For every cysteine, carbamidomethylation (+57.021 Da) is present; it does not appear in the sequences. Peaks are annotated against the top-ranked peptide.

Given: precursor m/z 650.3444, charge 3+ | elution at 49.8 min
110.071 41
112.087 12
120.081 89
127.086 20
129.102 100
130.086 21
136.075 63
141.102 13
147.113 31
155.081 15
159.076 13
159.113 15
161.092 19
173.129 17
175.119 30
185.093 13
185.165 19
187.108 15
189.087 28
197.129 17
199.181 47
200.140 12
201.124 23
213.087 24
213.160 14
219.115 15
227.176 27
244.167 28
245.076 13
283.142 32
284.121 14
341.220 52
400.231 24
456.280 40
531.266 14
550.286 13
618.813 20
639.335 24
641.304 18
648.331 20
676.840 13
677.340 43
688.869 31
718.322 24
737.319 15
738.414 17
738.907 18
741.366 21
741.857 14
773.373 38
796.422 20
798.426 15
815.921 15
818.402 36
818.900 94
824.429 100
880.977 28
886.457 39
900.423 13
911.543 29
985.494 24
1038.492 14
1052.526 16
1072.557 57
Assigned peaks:
ion	m/z
immonium H	110.071
immonium R-NH3	112.087
a2	161.092
y1	175.119
b2	189.087
y8²⁺	456.280
y11²⁺	639.335
y12²⁺	688.869
y13²⁺	738.414
y15-NH3²⁺	815.921
y15²⁺	824.429
y16²⁺	880.977
y8	911.543
b10	1038.492
Top candidate: TSIGDVVNHDPVVGDRLR (0.90)
Monoisotopic mass: 1948.0126 Da
Mass error: -0.6 ppm
Matched intensity: 24%
Bond coverage: 7 of 17
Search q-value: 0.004
Protein: Glycogen phosphorylase, brain form (Pygb, Q8CI94)
Stretches of unproven order: T1-S2, G4-D5, N8-D10, P11-L17

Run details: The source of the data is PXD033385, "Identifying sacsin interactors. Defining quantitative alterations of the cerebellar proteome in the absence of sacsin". The study's record names Homo sapiens and Mus musculus. Experimental condition: strain: C57BL/6; material: cerebellum; genotype: Sacs knockout; extract: whole tissue lysate (8 M urea); method: Orbitrap Exploris 480. For digestion, trypsin was used. For these spectra the fragmentation method was HCD.